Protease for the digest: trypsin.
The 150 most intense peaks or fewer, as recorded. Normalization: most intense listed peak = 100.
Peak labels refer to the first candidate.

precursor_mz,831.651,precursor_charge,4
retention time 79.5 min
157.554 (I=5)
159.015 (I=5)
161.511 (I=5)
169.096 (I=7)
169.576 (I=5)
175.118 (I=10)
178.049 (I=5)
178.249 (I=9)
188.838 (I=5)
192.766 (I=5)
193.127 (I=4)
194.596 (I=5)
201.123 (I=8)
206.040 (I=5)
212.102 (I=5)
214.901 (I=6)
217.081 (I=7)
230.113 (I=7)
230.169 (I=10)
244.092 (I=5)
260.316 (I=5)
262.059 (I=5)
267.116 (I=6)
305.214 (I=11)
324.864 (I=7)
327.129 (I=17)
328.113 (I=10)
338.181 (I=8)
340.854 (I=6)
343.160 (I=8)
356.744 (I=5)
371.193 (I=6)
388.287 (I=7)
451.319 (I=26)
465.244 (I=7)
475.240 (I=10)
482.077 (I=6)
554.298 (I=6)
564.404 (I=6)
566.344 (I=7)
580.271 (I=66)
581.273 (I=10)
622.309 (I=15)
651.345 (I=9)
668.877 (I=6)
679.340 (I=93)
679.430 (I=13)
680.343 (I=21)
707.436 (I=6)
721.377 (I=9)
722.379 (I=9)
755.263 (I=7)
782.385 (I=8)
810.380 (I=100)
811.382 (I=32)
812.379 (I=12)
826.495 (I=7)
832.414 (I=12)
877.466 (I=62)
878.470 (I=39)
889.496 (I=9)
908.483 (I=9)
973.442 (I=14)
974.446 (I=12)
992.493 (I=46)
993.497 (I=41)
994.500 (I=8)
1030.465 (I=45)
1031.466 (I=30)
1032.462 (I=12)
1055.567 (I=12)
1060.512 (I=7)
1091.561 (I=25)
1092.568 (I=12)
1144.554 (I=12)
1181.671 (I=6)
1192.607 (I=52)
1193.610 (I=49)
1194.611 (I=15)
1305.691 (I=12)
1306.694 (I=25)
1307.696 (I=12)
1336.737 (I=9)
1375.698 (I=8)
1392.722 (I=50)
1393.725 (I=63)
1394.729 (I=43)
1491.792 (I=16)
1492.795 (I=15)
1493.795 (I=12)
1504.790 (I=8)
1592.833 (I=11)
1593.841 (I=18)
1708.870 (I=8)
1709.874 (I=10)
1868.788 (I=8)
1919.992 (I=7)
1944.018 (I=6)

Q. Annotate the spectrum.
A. [(175.118, "y1"), (201.123, "internal-TV"), (212.102, "internal-TQ-H2O"), (217.081, "internal-DT"), (230.113, "internal-TQ"), (244.092, "internal-QD"), (305.214, "cleaved tag"), (338.181, "y2"), (371.193, "internal-VDGV"), (465.244, "b1"), (475.240, "y3"), (580.271, "b2"), (581.273, "b2 13C"), (622.309, "y4"), (651.345, "a3"), (679.340, "b3"), (680.343, "b3 13C"), (721.377, "y5"), (782.385, "a4"), (810.380, "b4"), (811.382, "b4 13C"), (812.379, "b4 13C2"), (877.466, "y7"), (878.470, "y7 13C"), (973.442, "b5"), (974.446, "b5 13C"), (992.493, "y8"), (993.497, "y8 13C"), (994.500, "y8 13C2"), (1030.465, "b6"), (1031.466, "b6 13C"), (1032.462, "b6 13C2"), (1091.561, "y9"), (1092.568, "y9 13C"), (1192.607, "y10"), (1193.610, "y10 13C"), (1194.611, "y10 13C2"), (1305.691, "y11"), (1375.698, "y12-NH3"), (1392.722, "y12"), (1393.725, "y12 13C"), (1394.729, "y12 13C2"), (1491.792, "y13"), (1492.795, "y13 13C"), (1493.795, "y13 13C2"), (1592.833, "y14"), (1593.841, "y14 13C")]

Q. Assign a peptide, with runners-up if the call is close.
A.
1. [TMTpro]-C[Carbamidomethyl]DVMYGIEDTQDTVSLTVDGVVFHYR (confidence 0.99)

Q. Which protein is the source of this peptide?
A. Versican core protein (VCAN, P13611), residues 130 to 155.